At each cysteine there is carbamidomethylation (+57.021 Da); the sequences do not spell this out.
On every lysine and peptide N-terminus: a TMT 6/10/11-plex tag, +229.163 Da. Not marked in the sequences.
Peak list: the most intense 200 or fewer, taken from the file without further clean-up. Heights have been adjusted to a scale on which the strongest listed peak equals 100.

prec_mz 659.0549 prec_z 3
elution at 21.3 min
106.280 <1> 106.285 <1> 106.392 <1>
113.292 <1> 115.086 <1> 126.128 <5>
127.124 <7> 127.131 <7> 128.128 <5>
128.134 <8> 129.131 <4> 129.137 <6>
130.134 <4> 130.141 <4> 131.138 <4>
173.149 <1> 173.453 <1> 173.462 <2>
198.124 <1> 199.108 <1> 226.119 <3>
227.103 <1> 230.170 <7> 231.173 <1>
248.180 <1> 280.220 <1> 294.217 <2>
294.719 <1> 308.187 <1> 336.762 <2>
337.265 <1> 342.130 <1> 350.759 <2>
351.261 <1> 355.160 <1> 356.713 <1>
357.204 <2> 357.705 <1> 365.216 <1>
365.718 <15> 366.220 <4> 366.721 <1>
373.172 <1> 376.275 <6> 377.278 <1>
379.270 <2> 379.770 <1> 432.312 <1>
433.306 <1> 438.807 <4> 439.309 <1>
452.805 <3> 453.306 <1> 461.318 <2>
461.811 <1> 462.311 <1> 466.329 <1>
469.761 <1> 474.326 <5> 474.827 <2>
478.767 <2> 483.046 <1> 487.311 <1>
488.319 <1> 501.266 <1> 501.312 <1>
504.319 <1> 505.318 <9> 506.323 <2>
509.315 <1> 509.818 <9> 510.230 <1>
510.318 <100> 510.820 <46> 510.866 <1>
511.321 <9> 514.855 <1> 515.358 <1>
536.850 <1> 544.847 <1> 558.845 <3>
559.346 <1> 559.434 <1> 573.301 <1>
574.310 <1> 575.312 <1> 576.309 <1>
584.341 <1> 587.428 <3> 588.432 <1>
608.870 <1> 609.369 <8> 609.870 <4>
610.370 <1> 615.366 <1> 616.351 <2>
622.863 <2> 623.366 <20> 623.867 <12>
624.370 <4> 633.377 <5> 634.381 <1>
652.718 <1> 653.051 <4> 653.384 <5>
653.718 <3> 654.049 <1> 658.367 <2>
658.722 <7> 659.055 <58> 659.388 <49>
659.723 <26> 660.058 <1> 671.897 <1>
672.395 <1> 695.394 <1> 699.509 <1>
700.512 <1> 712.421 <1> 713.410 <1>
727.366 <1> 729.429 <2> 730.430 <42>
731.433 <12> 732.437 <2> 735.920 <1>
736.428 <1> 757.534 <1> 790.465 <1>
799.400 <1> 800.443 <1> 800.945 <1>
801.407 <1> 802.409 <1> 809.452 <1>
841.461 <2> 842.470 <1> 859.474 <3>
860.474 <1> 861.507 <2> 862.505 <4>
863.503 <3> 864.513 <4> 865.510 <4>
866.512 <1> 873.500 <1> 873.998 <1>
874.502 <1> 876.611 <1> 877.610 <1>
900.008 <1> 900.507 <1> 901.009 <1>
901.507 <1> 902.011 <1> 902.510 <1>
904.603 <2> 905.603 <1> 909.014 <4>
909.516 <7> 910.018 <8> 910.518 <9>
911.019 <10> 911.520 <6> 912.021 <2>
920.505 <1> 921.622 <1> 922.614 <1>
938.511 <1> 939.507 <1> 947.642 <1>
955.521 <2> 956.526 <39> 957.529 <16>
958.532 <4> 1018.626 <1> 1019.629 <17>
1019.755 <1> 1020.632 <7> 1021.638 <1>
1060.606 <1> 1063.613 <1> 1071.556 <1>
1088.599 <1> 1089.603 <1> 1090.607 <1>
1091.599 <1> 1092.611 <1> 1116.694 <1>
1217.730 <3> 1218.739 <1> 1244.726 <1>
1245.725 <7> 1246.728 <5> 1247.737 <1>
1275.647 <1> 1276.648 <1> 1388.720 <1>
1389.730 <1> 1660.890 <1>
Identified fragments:
ion	m/z
y_1 +K	376.275
y_2 +E	505.318
y_3 +Q	633.377
y_4 +P	730.430
y_4++	365.718
y_5 +E	859.474
y_6 +P	956.526
y_6++	478.767
y_7 +D	1071.556
y_9 +GF	1275.647
y_10 +I	1388.720
b_1 +K	587.428
b_1++	294.217
b_2 +I	700.512
b_2++	350.759
b_3 +G	757.534
b_3++	379.270
b_4 +F	904.603
b_4++	452.805
b_5 +D	1019.629
b_5++	510.318
b_6++ +P	558.845
b_7 +E	1245.725
b_7++	623.366
b_8++ +P	671.897
b_9++ +Q	735.920
b_10++ +E	800.443
y_2-H2O	487.311
y_3-H2O	615.366
y_3-NH3	616.351
y_3-H2O++	308.187
y_4-H2O	712.421
y_4-NH3	713.410
y_4-H2O++	356.713
y_4-NH3++	357.204
y_5-H2O	841.461
y_6-H2O	938.511
y_6-NH3	939.507
y_6-H2O++	469.761
b_5-H2O++	501.312
a_1	559.434
a_4	876.611
a_7	1217.730
p-H2O+++	653.051
p+++	659.055
internal-PQ-CO	198.124
internal-PE-CO	199.108
internal-PQ	226.119
internal-PE	227.103
internal-DPE	342.130
internal-EPQ	355.160
whole tag	230.170
tag reporter	126.128
tag reporter	127.124
tag reporter	127.131
tag reporter	128.128
tag reporter	128.134
tag reporter	129.131
tag reporter	129.137
tag reporter	130.134
tag reporter	130.141
tag reporter	131.138
whole tag iso1	231.173
b_1++ iso1	294.719
b_2++ iso1	351.261
y_4-NH3++ iso1	357.705
y_4++ iso1	366.220
y_4++ iso2	366.721
y_1 iso1	377.278
b_3++ iso1	379.770
b_4++ iso1	453.306
y_2 iso1	506.323
b_5++ iso1	510.820
b_5++ iso2	511.321
b_6++ iso1	559.346
b_1 iso1	588.432
b_7++ iso1	623.867
b_7++ iso2	624.370
y_3 iso1	634.381
p-H2O+++ iso1	653.384
p-H2O+++ iso2	653.718
p-H2O+++ iso3	654.049
p+++ iso1	659.388
p+++ iso2	659.723
p+++ iso3	660.058
b_8++ iso1	672.395
y_4 iso1	731.433
y_4 iso2	732.437
b_9++ iso1	736.428
b_10++ iso1	800.945
y_5-H2O iso1	842.470
y_5 iso1	860.474
a_4 iso1	877.610
b_4 iso1	905.603
y_6 iso1	957.529
y_6 iso2	958.532
b_5 iso1	1020.632
b_5 iso2	1021.638
a_7 iso1	1218.739
b_7 iso1	1246.728
b_7 iso2	1247.737
y_9 iso1	1276.648
y_10 iso1	1389.730
Plausible peptides:
1) KIGFDPEPQEK [confident]
Modifications: only the fixed ones | Calculated monoisotopic mass: 1974.1395 Da | Error: +1.7 ppm | Matched intensity: 80% | Cleavages seen: 10 of 10 | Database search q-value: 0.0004 | Species: Homo sapiens | Neutral mass: 1974.143 Da | Residues whose order the peaks leave open: none

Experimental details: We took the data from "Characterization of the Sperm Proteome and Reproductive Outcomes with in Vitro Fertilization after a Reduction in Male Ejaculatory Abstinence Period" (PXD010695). This one is from Homo sapiens. Sample conditions: material: sperm from semen; clinical group: normal. The protease here was trypsin. MS2 spectra: HCD, acquired on Orbitrap Fusion.